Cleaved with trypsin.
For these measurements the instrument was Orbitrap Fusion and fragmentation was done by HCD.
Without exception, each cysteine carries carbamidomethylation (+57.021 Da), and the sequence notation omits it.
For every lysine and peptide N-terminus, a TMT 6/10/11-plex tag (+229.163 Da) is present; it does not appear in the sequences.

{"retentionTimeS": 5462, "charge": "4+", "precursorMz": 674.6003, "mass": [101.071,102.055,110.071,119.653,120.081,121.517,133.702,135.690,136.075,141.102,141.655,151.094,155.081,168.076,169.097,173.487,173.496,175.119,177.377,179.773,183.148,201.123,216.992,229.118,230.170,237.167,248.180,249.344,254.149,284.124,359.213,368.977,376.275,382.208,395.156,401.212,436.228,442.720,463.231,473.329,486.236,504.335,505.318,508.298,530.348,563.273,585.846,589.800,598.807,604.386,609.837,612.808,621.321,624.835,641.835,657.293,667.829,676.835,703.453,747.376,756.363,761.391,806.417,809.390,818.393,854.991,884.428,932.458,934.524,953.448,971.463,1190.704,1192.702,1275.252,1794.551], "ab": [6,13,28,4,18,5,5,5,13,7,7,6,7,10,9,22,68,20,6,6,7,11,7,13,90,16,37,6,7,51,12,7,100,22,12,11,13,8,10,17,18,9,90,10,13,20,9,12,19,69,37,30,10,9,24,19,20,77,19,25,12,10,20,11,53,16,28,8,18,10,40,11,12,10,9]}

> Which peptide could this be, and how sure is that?
#1 ETGTEHSPGVQPADVEEVVEK (confidence 99%)

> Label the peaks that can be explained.
376.275: y_1, 505.318: y_2, 604.386: y_3, 703.453: y_4, 359.213: b_1, 747.376: b_5, 884.428: b_6, 442.720: b_6(2+), 971.463: b_7, 486.236: b_7(2+), 563.273: b_9(2+), 612.808: b_10(2+), 676.835: b_11(2+), 818.393: b_14(2+), 932.458: b_16(2+), 953.448: b_7-H2O, 667.829: b_11-H2O(2+), 809.390: b_14-H2O(2+), 141.102: int. PA-CO, 155.081: int. PG, 169.097: int. PA, 201.123: int. VE-CO, 229.118: int. VE, 254.149: int. PGV, 284.124: int. PAD, 382.208: int. PGVQ, 101.071: Imm-Q, 102.055: Imm-E, 110.071: Imm-H, 230.170: cleaved tag

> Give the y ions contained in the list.
y1, y2, y3 and y4.